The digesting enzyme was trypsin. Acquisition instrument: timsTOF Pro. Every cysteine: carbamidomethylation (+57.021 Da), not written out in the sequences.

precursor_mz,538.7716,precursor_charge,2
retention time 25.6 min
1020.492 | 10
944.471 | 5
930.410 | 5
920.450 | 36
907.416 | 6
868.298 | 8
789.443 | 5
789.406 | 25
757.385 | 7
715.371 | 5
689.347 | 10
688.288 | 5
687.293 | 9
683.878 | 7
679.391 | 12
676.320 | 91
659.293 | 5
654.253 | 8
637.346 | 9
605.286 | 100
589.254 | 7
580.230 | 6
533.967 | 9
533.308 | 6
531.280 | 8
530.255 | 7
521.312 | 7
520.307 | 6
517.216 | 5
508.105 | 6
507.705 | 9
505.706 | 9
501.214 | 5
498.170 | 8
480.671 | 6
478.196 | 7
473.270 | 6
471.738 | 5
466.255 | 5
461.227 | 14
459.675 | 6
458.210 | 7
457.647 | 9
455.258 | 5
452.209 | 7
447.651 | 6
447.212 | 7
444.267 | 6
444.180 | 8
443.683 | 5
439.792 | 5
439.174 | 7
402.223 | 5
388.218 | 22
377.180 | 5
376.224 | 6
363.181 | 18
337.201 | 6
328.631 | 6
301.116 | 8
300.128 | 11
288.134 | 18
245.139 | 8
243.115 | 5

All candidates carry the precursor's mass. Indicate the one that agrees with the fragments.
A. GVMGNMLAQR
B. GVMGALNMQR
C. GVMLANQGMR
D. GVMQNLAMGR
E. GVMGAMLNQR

The answer is C. Tally of matched b and y ions: 3 for A, 3 for B, 6 for C, 4 for D and 3 for E.

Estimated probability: 99%
Identified fragments: y5 605.286 | y6 676.320 | y8 920.450 | y7 789.406 | b3 288.134 | y3 363.181 | int(NQG) 300.128 | y8-NH3 2+ 452.209 | p-NH3 2+ 530.255 | y6-NH3 659.293